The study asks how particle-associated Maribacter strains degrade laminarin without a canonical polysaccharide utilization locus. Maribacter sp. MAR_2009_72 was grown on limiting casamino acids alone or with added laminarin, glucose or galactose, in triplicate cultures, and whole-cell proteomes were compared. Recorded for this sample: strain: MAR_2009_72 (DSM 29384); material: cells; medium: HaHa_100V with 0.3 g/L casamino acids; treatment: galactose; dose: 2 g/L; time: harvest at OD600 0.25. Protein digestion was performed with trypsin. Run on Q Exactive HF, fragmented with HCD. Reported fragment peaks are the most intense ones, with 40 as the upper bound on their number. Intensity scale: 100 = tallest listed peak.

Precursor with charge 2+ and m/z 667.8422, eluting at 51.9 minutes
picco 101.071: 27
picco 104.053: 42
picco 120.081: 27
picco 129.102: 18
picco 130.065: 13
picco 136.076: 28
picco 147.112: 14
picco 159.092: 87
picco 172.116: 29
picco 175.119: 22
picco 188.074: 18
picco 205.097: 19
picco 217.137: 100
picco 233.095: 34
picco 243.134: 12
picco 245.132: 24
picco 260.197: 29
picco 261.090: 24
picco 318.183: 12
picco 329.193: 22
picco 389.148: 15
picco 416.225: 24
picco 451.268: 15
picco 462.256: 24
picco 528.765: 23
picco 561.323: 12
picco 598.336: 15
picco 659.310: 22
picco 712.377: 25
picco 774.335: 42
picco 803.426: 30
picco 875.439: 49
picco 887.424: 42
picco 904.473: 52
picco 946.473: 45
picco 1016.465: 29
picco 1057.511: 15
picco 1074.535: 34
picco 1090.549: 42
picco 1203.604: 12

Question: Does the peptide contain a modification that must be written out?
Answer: No, none.

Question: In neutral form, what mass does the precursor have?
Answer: (m/z − 1.00728) × 2 = 1333.670 Da.

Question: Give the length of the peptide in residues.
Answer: 11 residues.

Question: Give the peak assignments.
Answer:
147.112	y1 +K
260.197	y2 +L
462.256	y4 +SD
561.323	y5 +V
803.426	y7 +NQ
904.473	y8 +T
1090.549	y9 +W
245.132	b2 +ML
129.102	y1-H2O
217.137	a2
101.071	Q immonium
104.053	M immonium
159.092	W immonium

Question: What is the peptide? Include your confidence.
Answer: MLWTNQVSDLK
Confidence: 0.99
Likely co-fragmented peptide: FGLELDNESPGR/2 at m/z 667.32, with y1 175.119, b2 205.097, b3 318.183, y3 329.193, y4 416.225, y6 659.310, y7 774.335, y8 887.424, y9 1016.465